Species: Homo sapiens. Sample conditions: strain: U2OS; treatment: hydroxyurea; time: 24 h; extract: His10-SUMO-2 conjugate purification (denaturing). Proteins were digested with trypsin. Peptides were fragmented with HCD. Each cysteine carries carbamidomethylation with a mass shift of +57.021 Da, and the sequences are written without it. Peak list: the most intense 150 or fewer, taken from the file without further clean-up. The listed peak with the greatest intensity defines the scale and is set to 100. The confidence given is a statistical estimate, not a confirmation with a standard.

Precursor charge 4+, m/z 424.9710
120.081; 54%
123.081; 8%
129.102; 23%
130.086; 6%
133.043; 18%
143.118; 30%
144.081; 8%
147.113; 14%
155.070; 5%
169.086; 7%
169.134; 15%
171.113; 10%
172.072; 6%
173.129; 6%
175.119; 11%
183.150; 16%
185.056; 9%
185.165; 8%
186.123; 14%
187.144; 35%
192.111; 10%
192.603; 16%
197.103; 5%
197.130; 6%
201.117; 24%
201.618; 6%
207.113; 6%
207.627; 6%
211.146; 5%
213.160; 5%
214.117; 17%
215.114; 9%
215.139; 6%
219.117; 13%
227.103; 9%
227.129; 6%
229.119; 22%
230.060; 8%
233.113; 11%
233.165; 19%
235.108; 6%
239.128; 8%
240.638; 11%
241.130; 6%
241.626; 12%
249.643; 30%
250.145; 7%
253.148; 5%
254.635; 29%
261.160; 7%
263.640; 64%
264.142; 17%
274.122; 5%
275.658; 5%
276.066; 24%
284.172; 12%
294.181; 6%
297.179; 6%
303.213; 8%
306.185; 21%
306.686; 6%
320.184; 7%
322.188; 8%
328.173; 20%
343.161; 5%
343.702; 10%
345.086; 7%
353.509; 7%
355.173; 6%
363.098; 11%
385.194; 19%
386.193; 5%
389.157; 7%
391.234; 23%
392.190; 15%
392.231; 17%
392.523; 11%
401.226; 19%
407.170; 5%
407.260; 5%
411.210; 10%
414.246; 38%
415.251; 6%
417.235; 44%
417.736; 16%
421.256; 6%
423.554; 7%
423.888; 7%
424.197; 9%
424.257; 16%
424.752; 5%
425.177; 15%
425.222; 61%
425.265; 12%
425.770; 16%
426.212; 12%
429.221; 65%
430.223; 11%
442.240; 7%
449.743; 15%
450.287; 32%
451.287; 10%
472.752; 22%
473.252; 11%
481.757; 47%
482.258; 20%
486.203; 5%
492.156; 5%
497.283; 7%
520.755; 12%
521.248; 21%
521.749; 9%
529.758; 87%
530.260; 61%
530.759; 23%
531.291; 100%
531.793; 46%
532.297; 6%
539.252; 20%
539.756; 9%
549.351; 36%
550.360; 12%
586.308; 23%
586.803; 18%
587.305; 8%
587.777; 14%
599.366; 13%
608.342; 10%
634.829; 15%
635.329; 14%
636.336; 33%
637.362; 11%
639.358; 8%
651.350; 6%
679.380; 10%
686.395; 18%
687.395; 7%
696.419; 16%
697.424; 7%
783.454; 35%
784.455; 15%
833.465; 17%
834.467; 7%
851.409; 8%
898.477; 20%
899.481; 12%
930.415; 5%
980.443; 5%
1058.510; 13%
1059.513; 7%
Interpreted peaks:
* 147.11 = y1
* 303.21 = y2
* 450.29 = y3
* 549.35 = y4
* 696.42 = y5
* 783.45 = y6
* 392.23 = y6^2+
* 898.48 = y7
* 449.74 = y7^2+
* 1058.51 = y8
* 529.76 = y8^2+
* 353.51 = y8^3+
* 634.83 = y10^2+
* 328.17 = b3
* 429.22 = b4
* 215.11 = b4^2+
* 263.64 = b5^2+
* 639.36 = b6
* 320.18 = b6^2+
* 129.10 = y1-H2O
* 130.09 = y1-NH3
* 520.76 = y8-H2O^2+
* 521.25 = y8-NH3^2+
* 197.10 = b2-NH3
* 411.21 = b4-H2O
* 254.64 = b5-H2O^2+
* 401.23 = a4
* 345.09 = CDS-H2O internal
* 363.10 = CDS internal
* 486.20 = PLCD internal
* 120.08 = imm(F)
* 133.04 = imm(C(cam))
* 264.14 = b5^2+ iso1
* 430.22 = b4 iso1
* 451.29 = y3 iso1
* 521.75 = y8-NH3^2+ iso1
* 530.26 = y8^2+ iso1
* 530.76 = y8^2+ iso2
* 550.36 = y4 iso1
* 635.33 = y10^2+ iso1
* 697.42 = y5 iso1
* 784.46 = y6 iso1
* 899.48 = y7 iso1
* 1059.51 = y8 iso1
Best match: GRNTPLCDSFVFRK
ID confidence: 0.99
Chemical formula: C74H117N23O21S; Calculated mass: 1695.8515 Da; Precursor error: +2.0 ppm; Share of listed intensity explained: 38%; Precursor neutral mass: 1695.855 Da; Residues the ladder does not order: G1-N3